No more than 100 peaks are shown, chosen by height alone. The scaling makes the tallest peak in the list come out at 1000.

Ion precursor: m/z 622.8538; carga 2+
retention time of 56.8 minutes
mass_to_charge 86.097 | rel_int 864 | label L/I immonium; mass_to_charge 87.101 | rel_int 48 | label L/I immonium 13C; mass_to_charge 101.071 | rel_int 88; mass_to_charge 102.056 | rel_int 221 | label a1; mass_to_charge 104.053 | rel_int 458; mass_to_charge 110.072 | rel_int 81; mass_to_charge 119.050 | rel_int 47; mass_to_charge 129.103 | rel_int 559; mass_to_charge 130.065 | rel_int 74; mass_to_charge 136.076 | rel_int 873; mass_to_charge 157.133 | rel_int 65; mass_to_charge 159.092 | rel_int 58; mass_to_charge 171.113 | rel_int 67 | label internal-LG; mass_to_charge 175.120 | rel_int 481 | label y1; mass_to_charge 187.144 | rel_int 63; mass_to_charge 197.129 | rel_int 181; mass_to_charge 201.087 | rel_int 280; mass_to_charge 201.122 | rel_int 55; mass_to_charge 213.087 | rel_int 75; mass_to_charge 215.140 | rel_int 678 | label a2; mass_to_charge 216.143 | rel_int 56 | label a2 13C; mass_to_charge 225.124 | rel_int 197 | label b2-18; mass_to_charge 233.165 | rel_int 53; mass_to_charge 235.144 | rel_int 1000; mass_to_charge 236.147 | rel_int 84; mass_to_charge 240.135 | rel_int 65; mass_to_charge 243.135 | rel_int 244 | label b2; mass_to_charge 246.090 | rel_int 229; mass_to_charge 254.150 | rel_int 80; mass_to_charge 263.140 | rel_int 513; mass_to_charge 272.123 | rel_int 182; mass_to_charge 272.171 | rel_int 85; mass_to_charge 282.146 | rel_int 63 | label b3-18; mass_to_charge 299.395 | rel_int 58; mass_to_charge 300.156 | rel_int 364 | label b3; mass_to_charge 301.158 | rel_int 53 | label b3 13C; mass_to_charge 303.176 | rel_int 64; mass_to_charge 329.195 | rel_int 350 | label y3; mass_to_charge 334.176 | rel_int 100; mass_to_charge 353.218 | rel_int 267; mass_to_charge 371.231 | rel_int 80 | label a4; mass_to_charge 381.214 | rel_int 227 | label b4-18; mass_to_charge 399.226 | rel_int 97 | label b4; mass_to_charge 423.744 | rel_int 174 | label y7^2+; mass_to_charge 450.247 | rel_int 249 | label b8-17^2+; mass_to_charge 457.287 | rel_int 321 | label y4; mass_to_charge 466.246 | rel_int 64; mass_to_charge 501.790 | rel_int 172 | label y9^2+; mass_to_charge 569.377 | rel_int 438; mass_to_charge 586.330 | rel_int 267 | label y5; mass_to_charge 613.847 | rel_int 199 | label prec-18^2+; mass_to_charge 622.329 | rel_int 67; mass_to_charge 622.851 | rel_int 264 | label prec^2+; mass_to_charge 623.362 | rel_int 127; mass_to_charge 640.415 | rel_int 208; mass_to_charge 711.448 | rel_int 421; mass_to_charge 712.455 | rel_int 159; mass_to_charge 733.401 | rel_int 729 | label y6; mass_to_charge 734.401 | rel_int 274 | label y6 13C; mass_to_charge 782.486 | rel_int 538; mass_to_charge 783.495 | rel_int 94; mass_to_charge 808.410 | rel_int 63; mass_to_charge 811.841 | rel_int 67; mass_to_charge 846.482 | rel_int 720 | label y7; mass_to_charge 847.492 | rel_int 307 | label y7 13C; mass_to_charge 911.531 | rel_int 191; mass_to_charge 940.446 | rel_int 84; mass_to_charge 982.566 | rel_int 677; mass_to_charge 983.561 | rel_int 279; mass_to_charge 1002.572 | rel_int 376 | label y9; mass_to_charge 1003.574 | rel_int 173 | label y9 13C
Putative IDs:
* ELGVLFEKPGR, 0.99
Mods: none
Theoretical neutral mass: 1243.6925 Da
Intensity explained: 47%
Bond coverage: 8 of 10
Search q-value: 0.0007
Source protein: tRNA-2-methylthio-N(6)-dimethylallyladenosine synthase (miaB, A1B8C4)
Protein positions: 389-399
Organism: Paracoccus denitrificans
Order taken from the database: E1-L2, P9-G10

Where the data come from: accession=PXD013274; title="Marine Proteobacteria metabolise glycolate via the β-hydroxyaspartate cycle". The biological material was derived from Paracoccus denitrificans PD1222. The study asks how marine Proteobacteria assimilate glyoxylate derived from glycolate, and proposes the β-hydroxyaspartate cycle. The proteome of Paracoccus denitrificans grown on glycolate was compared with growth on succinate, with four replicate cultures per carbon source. Protein digestion was performed with trypsin. MS/MS acquired on Q Exactive.